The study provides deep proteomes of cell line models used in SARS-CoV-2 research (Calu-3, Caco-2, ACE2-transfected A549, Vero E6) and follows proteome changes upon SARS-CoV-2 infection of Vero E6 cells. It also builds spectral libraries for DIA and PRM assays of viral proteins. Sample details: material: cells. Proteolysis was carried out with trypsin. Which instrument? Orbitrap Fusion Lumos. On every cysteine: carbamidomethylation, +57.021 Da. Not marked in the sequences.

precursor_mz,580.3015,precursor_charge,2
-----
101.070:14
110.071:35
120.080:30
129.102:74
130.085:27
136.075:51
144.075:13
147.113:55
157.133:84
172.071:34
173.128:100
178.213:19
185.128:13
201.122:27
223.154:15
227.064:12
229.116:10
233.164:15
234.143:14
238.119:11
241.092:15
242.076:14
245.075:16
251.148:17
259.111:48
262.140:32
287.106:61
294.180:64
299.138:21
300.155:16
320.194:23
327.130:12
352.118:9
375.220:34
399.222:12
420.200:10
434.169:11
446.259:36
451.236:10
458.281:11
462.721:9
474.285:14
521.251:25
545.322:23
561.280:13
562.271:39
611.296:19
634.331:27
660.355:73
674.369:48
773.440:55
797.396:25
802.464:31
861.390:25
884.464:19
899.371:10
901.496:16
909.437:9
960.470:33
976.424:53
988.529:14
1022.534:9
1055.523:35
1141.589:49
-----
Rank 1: NGSQIDAVLDK
Confidence: 99%
Modified residues: none; Elemental formula: C48H82N14O19; Calculated mass: 1158.5881 Da; Share of listed intensity explained: 31%; Cleavages seen: 9 of 10; Measured neutral mass: 1158.588 Da; Residues the ladder does not order: N1-G2
Matched peaks:
-----
101.070:14 [imm Q]
110.071:35 [unassigned]
120.080:30 [unassigned]
129.102:74 [y1-H2O]
130.085:27 [y1-NH3]
136.075:51 [unassigned]
144.075:13 [a2]
147.113:55 [y1]
157.133:84 [unassigned]
172.071:34 [b2]
173.128:100 [unassigned]
178.213:19 [unassigned]
185.128:13 [unassigned]
201.122:27 [unassigned]
223.154:15 [unassigned]
227.064:12 [unassigned]
229.116:10 [unassigned]
233.164:15 [unassigned]
234.143:14 [unassigned]
238.119:11 [unassigned]
241.092:15 [b3-H2O]
242.076:14 [b3-NH3]
245.075:16 [unassigned]
251.148:17 [unassigned]
259.111:48 [unassigned]
262.140:32 [y2]
287.106:61 [unassigned]
294.180:64 [unassigned]
299.138:21 [unassigned]
300.155:16 [internal IDA]
320.194:23 [unassigned]
327.130:12 [unassigned]
352.118:9 [unassigned]
375.220:34 [y3]
399.222:12 [internal IDAV]
420.200:10 [unassigned]
434.169:11 [unassigned]
446.259:36 [unassigned]
451.236:10 [unassigned]
458.281:11 [unassigned]
462.721:9 [unassigned]
474.285:14 [y4]
521.251:25 [unassigned]
545.322:23 [y5]
561.280:13 [unassigned]
562.271:39 [unassigned]
611.296:19 [unassigned]
634.331:27 [unassigned]
660.355:73 [y6]
674.369:48 [unassigned]
773.440:55 [y7]
797.396:25 [unassigned]
802.464:31 [unassigned]
861.390:25 [unassigned]
884.464:19 [y8-NH3]
899.371:10 [unassigned]
901.496:16 [y8]
909.437:9 [unassigned]
960.470:33 [unassigned]
976.424:53 [unassigned]
988.529:14 [y9]
1022.534:9 [unassigned]
1055.523:35 [unassigned]
1141.589:49 [unassigned]
-----